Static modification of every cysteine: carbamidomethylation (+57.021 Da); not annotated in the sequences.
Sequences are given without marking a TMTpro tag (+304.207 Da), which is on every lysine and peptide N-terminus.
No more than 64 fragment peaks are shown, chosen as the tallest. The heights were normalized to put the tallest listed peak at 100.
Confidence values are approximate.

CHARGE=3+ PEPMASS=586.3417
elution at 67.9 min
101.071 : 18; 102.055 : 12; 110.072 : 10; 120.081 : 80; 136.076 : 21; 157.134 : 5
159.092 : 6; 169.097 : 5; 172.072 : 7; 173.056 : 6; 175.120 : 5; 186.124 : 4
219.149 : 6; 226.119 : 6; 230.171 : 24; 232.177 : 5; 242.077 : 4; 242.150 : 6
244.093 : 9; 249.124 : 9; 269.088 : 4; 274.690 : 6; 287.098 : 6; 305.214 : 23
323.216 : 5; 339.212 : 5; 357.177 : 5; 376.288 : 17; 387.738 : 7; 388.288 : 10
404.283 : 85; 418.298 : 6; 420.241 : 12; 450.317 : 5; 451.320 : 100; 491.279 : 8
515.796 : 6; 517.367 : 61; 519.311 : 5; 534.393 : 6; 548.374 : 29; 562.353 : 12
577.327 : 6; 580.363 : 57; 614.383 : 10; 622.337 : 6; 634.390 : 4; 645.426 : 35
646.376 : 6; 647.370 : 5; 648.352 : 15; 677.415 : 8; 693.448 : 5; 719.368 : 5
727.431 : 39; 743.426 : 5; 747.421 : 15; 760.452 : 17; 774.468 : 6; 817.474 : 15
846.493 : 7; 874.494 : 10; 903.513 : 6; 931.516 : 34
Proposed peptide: VLQDGNVFEK (confidence 99%)
Modified residues: only the fixed ones | Monoisotopic mass: 1756.0016 Da | Precursor mass error: +0.9 ppm | Share of listed intensity explained: 66% | Backbone bonds with an ion: 9 of 9 | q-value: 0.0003 | Measured neutral mass: 1756.003 Da | Residues the ladder does not order: none
Assigned peaks: [(101.07, "Q immonium"), (102.06, "E immonium"), (120.08, "F immonium"), (172.07, "internal GN"), (173.06, "internal DG"), (242.15, "internal LQ"), (244.09, "internal QD"), (287.10, "internal DGN"), (305.21, "tag ion"), (357.18, "internal LQD"), (376.29, "a1"), (404.28, "b1"), (451.32, "y1"), (517.37, "b2"), (562.35, "y2-H2O"), (580.36, "y2"), (645.43, "b3"), (727.43, "y3"), (743.43, "b4-NH3"), (760.45, "b4"), (817.47, "b5"), (931.52, "b6")]

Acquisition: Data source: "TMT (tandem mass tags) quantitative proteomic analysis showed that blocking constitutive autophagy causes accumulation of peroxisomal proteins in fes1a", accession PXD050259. Organism: Arabidopsis thaliana. Proteins were proteolysed with trypsin. Spectra from Q Exactive HF, fragmentation method HCD.